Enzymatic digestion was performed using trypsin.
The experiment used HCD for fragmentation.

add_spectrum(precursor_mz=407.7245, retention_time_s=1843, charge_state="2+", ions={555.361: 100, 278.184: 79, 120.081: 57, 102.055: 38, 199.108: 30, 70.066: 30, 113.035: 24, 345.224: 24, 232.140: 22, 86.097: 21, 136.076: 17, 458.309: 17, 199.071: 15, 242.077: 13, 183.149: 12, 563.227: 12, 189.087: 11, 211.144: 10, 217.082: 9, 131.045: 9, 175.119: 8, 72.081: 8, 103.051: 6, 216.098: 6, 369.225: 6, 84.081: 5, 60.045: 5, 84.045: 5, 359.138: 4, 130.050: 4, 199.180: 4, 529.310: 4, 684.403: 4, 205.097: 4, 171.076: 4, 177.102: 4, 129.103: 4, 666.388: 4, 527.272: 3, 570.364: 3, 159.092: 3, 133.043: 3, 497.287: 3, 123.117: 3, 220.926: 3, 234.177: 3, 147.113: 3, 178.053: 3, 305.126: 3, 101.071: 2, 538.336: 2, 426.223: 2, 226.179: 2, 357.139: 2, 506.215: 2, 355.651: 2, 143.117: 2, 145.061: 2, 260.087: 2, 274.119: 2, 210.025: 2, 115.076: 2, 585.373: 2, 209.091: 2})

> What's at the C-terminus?
R, arginine.

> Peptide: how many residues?
7 residues in total.

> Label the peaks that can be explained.
555.361 [y5], 278.184 [y5(2+)], 102.055 [imm. E], 70.066 [imm. P], 345.224 [y3], 232.140 [y2], 86.097 [imm. L/I], 458.309 [y4], 242.077 [b2-H2O], 183.149 [int(PL-CO)], 211.144 [int(PL)], 131.045 [b1], 175.119 [y1], 103.051 [a1], 60.045 [imm. S], 84.045 [imm. E-H2O], 684.403 [y6], 666.388 [y6-H2O], 538.336 [y5-NH3], 357.139 [b3], 260.087 [b2]

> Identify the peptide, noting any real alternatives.
(carb)-SEPLIGR 90%

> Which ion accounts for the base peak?
The signal at m/z 555.361 is annotated y5: the last 5 residues (PLIGR), charge 1+.

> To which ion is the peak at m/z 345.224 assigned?
mz=345.224; ion=y3; description=the last 3 residues (IGR), charge 1+

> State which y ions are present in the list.
y1, y2, y3, y4, y5 and y6.

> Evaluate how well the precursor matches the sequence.
The theoretical value, m/z 407.7245, yields a relative error of 0.0 ppm.